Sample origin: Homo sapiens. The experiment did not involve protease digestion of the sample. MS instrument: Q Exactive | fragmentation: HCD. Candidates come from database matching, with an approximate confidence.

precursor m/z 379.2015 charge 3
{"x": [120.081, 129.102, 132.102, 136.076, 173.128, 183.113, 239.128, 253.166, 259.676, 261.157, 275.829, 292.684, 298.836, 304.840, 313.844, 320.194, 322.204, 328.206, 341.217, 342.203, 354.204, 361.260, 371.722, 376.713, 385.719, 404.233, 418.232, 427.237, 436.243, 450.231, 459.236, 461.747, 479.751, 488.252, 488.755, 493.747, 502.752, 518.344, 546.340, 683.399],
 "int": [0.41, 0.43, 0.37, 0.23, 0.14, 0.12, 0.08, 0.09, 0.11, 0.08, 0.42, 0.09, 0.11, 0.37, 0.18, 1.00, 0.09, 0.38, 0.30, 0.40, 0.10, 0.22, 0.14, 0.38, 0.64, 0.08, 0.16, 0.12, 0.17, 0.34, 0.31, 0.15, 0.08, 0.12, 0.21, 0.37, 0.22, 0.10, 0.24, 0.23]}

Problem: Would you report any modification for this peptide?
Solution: Yes, it bears oxidation on M7.

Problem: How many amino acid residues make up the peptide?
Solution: 9 residues in total.

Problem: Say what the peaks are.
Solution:
m/z 132.102: y1+
m/z 136.076: imm. Y
m/z 253.166: b2-NH3+
m/z 342.203: b5++
m/z 376.713: b6-H2O++
m/z 385.719: b6++
m/z 450.231: b7-H2O++
m/z 459.236: b7++
m/z 493.747: b8-H2O++
m/z 502.752: b8++
m/z 518.344: a4+
m/z 546.340: b4+
m/z 683.399: b5+

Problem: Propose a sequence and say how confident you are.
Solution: LRYIHSM[+15.9949]SL [confident]